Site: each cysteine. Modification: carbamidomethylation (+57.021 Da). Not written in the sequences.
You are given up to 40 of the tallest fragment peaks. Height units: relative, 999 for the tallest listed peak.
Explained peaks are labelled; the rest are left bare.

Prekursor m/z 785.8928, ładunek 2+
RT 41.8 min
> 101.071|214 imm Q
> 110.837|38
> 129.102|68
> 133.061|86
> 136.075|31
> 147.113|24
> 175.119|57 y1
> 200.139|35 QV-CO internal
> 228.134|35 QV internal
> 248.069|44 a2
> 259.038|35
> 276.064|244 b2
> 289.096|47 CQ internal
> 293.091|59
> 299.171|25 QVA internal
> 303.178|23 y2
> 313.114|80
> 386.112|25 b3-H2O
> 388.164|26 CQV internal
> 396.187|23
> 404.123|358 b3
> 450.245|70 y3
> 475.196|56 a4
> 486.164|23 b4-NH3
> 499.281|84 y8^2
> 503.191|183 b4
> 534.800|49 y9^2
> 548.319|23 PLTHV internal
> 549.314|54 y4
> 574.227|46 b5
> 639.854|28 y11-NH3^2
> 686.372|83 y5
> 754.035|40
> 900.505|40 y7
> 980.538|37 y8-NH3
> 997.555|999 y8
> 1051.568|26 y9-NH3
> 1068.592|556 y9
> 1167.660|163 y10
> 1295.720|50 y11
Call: DCQVAPLTHVFQR [0.99]
Mods: only the fixed ones
Calculated mass: 1569.7722 Da
Intensity explained: 88%
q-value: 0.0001
Protein match: Tripartite motif-containing protein 55 (TRIM55, Q9BYV6)
Location: 155-167
Observed mass: 1569.771 Da
Residues the ladder does not order: D1-C2, L7-T8

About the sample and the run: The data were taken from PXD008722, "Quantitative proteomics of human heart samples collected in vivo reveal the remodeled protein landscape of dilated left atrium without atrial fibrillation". The material is from Homo sapiens. Experimental condition: material: right atrium biopsy; clinical group: mitral valve regurgitation; fraction: 12. Enzymatic digestion was performed using trypsin. Tandem mass spectra were obtained on Q Exactive by means of HCD fragmentation.